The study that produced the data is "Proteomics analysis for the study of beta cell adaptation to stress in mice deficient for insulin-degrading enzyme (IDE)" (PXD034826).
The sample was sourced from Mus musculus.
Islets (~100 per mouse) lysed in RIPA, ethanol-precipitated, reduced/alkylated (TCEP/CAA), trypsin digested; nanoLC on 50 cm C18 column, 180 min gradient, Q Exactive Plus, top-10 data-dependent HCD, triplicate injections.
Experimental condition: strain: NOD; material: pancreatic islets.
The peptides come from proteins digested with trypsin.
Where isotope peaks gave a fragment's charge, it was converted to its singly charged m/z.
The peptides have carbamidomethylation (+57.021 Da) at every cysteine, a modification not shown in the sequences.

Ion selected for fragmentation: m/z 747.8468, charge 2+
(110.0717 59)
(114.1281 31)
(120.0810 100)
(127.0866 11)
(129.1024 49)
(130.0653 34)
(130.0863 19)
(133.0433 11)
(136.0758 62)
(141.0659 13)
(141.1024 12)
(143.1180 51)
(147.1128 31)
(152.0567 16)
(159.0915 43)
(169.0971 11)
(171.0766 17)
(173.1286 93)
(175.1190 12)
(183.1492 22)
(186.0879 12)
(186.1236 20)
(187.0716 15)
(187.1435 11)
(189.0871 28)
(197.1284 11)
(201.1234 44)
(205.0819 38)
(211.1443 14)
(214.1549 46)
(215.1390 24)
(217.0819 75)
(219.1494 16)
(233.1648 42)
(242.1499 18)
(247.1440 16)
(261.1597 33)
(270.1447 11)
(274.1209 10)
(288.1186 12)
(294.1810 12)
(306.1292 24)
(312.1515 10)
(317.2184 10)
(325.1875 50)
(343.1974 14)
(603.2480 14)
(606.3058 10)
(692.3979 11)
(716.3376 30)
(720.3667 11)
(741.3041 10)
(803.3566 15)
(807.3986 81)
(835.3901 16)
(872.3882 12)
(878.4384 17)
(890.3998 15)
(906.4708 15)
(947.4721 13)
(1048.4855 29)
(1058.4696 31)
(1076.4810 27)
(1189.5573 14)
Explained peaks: 110.0717 -> immonium H; 136.0758 -> immonium Y; 159.0915 -> immonium W; 171.0766 -> b2-H2O; 187.0716 -> y2-H2O; 189.0871 -> b2; 205.0819 -> y2; 288.1186 -> y3-H2O; 306.1292 -> y3; 603.2480 -> b5; 716.3376 -> b6; 872.3882 -> b8-H2O; 890.3998 -> b8; 1048.4855 -> a9; 1058.4696 -> b9-H2O; 1076.4810 -> b9; 1189.5573 -> b10
Best hit: STYNHLSSWLTDA, very high
Mods: none | Formula: C66H95N17O23 | Mass error: +0.3 ppm | Backbone bonds with an ion: 7 of 12 | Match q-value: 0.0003 | Protein's organism: Mus musculus | Measured neutral mass: 1493.679 Da | Cleavage: one end was not made by the enzyme